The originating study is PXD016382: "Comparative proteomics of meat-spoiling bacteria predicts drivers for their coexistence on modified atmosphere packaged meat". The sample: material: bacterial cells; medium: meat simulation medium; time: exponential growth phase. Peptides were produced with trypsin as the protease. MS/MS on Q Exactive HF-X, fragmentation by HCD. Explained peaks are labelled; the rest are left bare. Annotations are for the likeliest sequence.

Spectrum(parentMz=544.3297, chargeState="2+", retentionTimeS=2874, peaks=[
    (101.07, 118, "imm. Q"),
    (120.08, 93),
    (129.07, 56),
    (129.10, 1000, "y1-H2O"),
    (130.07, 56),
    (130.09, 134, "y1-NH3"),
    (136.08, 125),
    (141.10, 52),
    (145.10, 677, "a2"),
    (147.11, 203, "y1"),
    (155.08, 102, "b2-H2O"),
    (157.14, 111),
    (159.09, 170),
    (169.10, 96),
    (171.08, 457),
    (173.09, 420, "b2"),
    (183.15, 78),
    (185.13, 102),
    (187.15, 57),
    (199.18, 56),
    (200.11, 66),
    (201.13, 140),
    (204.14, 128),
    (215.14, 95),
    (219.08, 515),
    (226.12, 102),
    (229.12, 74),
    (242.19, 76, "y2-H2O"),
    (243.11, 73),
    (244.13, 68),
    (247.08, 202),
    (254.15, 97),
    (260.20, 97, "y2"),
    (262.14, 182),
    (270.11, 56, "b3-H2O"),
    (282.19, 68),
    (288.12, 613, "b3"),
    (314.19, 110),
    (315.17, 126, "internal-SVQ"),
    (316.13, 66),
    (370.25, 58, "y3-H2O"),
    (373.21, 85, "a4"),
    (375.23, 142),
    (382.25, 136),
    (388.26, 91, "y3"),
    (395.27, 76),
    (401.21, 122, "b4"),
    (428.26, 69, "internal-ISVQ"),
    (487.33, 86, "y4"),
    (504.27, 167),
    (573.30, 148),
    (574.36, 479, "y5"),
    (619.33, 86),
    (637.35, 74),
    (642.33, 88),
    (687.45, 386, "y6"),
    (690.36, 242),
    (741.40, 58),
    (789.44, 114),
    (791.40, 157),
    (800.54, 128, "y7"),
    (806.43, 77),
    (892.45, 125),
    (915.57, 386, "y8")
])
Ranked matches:
  TADLISVQIK [0.99]
PTMs: none; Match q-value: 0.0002; Organism: Brochothrix thermosphacta; Residues whose order the peaks leave open: T1-A2
Probably mixed in: DMIKPGVTTWEIDK (3+, m/z 544.96): b2 247.08, y2 262.14, y3 375.23, y4 504.27, b6 642.33, y5 690.36, b7 741.40, y6 791.40, y7 892.45